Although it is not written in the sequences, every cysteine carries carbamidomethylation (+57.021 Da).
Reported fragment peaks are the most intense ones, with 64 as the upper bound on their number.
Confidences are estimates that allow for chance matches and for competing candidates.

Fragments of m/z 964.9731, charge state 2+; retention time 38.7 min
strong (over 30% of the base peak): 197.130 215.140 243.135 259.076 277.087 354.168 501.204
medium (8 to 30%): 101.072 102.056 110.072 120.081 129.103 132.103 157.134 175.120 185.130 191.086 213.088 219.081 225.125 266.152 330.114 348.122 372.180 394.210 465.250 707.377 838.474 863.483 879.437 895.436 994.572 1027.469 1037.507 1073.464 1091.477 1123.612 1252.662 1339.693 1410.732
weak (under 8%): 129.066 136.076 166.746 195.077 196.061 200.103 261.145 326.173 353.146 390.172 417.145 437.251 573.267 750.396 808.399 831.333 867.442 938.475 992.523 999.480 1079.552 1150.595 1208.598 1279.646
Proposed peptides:
  EIEM[Oxidation]ASEERPPAQALEI	near certain, 99%
PTMs: oxidation on M4; Chemical formula: C81H133N21O31S; Error: +6.2 ppm; Explained intensity: 69%; Source protein: Microtubule-associated protein 4 (MAP4, P27816); Precursor neutral mass: 1927.932 Da
Interpreted peaks: 101.072 imm Q, 102.056 a1, 132.103 y1, 157.134 internal-AL-28, 185.130 internal-AL, 191.086 internal-M[Oxidation]A-28, 200.103 internal-AQ, 215.140 a2, 219.081 internal-M[Oxidation]A, 225.125 b2-18, 243.135 b2, 259.076 internal-EM[Oxidation]-18, 261.145 y2, 266.152 internal-PPA, 277.087 internal-EM[Oxidation], 330.114 internal-EM[Oxidation]A-18, 348.122 internal-EM[Oxidation]A, 354.168 b3-18, 372.180 b3, 390.172 internal-IEM[Oxidation], 394.210 internal-PPAQ, 465.250 internal-PPAQA, 501.204 b4-18, 838.474 y8, 994.572 y9, 1027.469 b9-64, 1073.464 b9-18, 1091.477 b9, 1123.612 y10, 1252.662 y11, 1339.693 y12, 1410.732 y13

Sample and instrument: The specimen is from Homo sapiens. The sample: clinical group: histologically normal; time: adult; material: B cells; extract: basic reversed-phase peptide fractionation; method: basic reversed-phase fractionation, LTQ Orbitrap Velos; fraction: 08. The peptide ions were fragmented by HCD.